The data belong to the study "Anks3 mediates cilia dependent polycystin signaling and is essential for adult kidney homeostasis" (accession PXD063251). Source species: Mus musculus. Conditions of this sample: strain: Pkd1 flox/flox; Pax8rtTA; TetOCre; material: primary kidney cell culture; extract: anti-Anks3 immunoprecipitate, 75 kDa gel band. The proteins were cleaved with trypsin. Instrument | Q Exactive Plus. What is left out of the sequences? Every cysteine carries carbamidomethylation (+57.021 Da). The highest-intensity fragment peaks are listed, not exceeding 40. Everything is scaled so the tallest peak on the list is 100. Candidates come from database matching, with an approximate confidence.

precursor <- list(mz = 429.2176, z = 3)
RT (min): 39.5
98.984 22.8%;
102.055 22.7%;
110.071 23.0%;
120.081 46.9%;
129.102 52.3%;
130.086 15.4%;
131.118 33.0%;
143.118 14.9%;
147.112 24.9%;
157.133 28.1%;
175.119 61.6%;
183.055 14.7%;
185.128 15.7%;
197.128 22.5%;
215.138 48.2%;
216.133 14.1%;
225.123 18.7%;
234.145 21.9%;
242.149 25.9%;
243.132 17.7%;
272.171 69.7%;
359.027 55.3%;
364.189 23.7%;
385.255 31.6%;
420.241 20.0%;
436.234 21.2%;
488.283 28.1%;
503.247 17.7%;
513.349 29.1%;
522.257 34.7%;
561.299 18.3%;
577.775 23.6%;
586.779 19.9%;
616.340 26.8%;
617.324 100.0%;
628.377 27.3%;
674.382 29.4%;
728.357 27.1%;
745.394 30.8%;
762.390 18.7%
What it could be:
* IEGDNEN(deam)KLPR 95%
Precursor mass error: -0.0 ppm; Intensity explained: 36%; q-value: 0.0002; Protein: RNA-binding protein FXR1 (Fxr1, Q61584); Residues: 318-328; Organism: Mus musculus; Order not fixed by the main ion series: G3-D4, N5-E6
Matched peaks: {"Imm-E": 102.055, "y1": 175.119, "a2": 215.138, "b2-H2O": 225.123, "b2": 243.132, "y2": 272.171, "y3": 385.255, "y7(2+)": 436.234, "y4": 513.349, "y9(2+)": 522.257, "y10-H2O(2+)": 577.775, "y10(2+)": 586.779, "y5": 628.377}